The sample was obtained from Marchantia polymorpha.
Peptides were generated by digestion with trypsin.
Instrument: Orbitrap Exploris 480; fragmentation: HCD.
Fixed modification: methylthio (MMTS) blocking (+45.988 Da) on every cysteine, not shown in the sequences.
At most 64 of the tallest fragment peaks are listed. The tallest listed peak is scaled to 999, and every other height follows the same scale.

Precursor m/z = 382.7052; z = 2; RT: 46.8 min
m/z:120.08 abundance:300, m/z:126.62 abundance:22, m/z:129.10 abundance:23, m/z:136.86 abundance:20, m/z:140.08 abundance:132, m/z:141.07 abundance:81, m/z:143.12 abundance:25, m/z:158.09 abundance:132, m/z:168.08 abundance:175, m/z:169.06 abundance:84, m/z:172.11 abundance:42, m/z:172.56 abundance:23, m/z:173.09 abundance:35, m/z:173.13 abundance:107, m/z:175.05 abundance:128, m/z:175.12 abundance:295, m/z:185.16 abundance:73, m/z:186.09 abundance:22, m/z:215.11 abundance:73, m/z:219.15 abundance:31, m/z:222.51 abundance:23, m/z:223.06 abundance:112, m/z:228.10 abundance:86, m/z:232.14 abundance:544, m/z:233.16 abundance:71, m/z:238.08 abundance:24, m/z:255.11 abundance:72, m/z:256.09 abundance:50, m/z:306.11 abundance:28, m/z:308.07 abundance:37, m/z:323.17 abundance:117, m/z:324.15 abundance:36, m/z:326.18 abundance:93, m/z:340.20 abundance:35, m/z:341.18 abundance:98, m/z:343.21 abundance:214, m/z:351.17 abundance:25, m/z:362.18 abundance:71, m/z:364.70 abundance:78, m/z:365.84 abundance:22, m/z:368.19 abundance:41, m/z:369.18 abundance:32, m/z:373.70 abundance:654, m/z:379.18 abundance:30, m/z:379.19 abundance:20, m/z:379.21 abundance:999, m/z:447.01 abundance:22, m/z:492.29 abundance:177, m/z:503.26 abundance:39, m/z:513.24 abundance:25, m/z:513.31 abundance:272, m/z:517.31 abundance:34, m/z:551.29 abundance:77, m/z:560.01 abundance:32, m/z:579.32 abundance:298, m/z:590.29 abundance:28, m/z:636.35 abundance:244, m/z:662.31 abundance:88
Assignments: [(175.12, "y1"), (232.14, "y2"), (379.21, "y3"), (492.29, "y4"), (579.32, "y5"), (636.35, "y6"), (186.09, "b2"), (590.29, "b6"), (215.11, "y2-NH3"), (362.18, "y3-NH3"), (168.08, "b2-H2O"), (169.06, "b2-NH3"), (255.11, "b3-H2O"), (256.09, "b3-NH3"), (368.19, "b4-H2O"), (369.18, "b4-NH3"), (158.09, "a2"), (373.70, "p-H2O(2+)"), (120.08, "imm F")]
Candidate peptides:
  QGSLFGR (very high)
PTMs: none | Molecular formula: C33H53N11O10 | Theoretical neutral mass: 763.3977 Da | Matched intensity: 63% | Species: Marchantia polymorpha | Observed mass: 763.396 Da